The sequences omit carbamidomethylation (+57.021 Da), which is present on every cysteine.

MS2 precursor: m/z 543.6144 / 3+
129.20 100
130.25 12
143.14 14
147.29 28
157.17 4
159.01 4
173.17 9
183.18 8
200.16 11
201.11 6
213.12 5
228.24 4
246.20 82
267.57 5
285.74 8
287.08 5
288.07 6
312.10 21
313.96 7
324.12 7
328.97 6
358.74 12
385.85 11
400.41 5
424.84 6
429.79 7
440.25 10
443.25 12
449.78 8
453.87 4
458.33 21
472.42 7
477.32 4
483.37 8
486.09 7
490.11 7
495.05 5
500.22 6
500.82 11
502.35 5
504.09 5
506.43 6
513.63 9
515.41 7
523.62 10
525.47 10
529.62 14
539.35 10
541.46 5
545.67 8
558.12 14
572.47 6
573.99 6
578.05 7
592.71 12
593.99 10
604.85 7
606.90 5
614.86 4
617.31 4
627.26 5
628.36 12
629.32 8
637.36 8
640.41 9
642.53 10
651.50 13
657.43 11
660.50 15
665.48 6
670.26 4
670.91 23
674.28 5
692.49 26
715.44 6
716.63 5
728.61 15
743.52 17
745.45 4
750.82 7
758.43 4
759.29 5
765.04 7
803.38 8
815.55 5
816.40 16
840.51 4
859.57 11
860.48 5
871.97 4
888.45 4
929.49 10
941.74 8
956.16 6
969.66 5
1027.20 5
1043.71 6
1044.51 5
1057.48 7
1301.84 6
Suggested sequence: [Carbamyl]-GVKDWDDLAKPDVK
Estimated confidence: 0.85
Not ruled out: other - 0.15
Theoretical neutral mass: 1627.8206 Da
Share of listed intensity explained: 38%
Bonds covered: 10 of 13
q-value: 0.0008
Precursor neutral mass: 1627.821 Da
Matched peaks:
129.20  y1-H2O
147.29  y1
200.16  b2
228.24  y2-H2O
246.20  y2
385.85  y7^2+
440.25  y4-H2O
443.25  b4
458.33  y4
500.82  y9^2+
593.99  y10^2+
640.41  y6-NH3
642.53  y11-H2O^2+
651.50  y11^2+
657.43  y6
692.49  b12^2+
715.44  y12^2+
765.04  y13^2+

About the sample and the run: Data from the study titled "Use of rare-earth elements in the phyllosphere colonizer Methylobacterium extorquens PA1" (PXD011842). The sample originates from Methylorubrum extorquens PA1. Conditions of this sample: strain: PA1; material: bacterial cells; setting: in planta (Arabidopsis thaliana phyllosphere). Peptides were produced with trypsin as the protease. Note that the data were acquired on Orbitrap Fusion with HCD fragmentation. MS2 resolution: low (0.5 m/z tolerance).